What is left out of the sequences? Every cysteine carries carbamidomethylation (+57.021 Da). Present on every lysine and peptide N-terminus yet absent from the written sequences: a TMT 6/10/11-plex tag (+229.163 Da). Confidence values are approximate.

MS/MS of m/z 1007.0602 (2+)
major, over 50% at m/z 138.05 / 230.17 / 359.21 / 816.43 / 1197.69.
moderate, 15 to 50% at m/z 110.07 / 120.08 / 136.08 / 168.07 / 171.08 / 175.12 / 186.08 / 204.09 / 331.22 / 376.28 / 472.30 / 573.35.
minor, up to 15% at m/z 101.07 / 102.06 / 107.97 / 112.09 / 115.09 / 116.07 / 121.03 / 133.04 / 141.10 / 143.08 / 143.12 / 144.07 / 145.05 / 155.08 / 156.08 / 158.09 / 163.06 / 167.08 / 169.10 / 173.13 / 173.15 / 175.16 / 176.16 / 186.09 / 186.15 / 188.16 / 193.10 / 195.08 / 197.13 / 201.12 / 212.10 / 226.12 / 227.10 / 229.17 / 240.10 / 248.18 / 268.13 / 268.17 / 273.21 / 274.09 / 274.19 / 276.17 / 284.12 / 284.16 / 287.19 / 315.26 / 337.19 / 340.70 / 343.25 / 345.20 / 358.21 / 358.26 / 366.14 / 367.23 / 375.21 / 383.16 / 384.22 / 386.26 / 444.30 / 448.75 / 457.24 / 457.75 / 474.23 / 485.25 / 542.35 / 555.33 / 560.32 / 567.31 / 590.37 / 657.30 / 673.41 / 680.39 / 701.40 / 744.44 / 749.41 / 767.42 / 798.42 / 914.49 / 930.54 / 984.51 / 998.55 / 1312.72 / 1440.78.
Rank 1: ELTQDPAVSVALGQTVR, 99%
Modified residues: only the fixed ones; Molecular formula: C84[13C]4H150N23[15N]O29; Theoretical neutral mass: 2012.1105 Da; Precursor error: -2.3 ppm; Matched intensity: 42%; Backbone bonds with an ion: 11 of 16; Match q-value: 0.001; Protein's organism: Homo sapiens; Neutral mass: 2012.106 Da; Cleavage: one end was not made by the enzyme; Order not fixed by the main ion series: P6-A7, S9-V10, A11-L12, G13-T15
Peaks accounted for:
* 175.12 = y1
* 274.19 = y2
* 560.32 = y5
* 744.44 = y7
* 930.54 = y9
* 1197.69 = y12
* 1312.72 = y13
* 1440.78 = y14
* 359.21 = b1
* 472.30 = b2
* 573.35 = b3
* 701.40 = b4
* 816.43 = b5
* 984.51 = b7
* 158.09 = y1-NH3
* 358.21 = y3-NH3
* 555.33 = b3-H2O
* 798.42 = b5-H2O
* 331.22 = a1
* 444.30 = a2
* 673.41 = a4
* 998.55 = parent-NH3²⁺
* 268.17 = int(PAV)
* 284.12 = int(DPA)
* 101.07 = Imm-Q
* 102.06 = Imm-E
* 112.09 = Imm-R-NH3
* 230.17 = cleaved tag

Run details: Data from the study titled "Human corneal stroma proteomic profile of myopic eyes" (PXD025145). The sample was prepared from Homo sapiens. The sample: run type: fraction series; material: corneal stroma tissue (surgical lenticule); clinical group: myopia; tmt channels: low myopia (3 pools) and high myopia (3 pools); fraction: fraction 5. Proteins were proteolysed with trypsin. MS/MS on Q Exactive, fragmentation by HCD.